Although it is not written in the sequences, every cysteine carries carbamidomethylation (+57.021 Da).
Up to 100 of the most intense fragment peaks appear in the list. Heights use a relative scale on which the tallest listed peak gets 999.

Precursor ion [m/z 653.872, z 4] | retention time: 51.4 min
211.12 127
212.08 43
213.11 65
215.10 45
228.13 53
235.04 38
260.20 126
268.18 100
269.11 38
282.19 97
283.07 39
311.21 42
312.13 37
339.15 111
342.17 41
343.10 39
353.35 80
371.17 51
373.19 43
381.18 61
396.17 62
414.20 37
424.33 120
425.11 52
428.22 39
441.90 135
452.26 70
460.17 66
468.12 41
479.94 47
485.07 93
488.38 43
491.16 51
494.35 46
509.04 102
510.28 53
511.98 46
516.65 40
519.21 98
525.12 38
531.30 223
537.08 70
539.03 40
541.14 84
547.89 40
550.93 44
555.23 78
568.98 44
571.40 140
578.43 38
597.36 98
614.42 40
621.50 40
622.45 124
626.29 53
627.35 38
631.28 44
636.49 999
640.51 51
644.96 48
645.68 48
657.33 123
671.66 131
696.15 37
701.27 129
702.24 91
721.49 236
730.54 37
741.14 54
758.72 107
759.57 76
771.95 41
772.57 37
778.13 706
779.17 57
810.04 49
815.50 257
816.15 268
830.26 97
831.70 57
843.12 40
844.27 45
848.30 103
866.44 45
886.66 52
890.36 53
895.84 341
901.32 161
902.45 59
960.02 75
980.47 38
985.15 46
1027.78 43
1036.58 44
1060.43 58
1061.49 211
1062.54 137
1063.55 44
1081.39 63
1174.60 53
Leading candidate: APLGLGSVKPNIGHPLCAEGIASLIK (almost certain, 99%)
Modified residues: only the fixed ones | Chemical formula: C117H198N32O33S | Calculated monoisotopic mass: 2611.4520 Da | Bond coverage: 16 of 25 | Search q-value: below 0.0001 | Organism: Bacillus subtilis | Precursor neutral mass: 2611.459 Da
Peak annotations:
ion	m/z
y2	260.20
b3	282.19
b4	339.15
y3	373.19
b5	452.26
y4	460.17
y5	531.30
b17^3	571.40
y17^3	597.36
y12^2	636.49
b20^3	657.33
b14^2	671.66
y7	701.27
y22^3	758.72
y23^3	778.13
y24^3	815.50
y8	830.26
y17^2	895.84
y9	901.32
y10	1061.49
y10 isotope	1062.54
y11	1174.60

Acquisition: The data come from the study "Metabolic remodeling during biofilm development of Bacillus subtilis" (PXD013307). Source species: Bacillus subtilis subsp. subtilis NCIB 3610 = ATCC 6051 = DSM 10. Conditions of this sample: strain: NCIB 3610; material: pellicle biofilm cells; time: 32 h. Proteins were digested with trypsin. Fragmentation was done with HCD. Fragment tolerance: 0.5 m/z.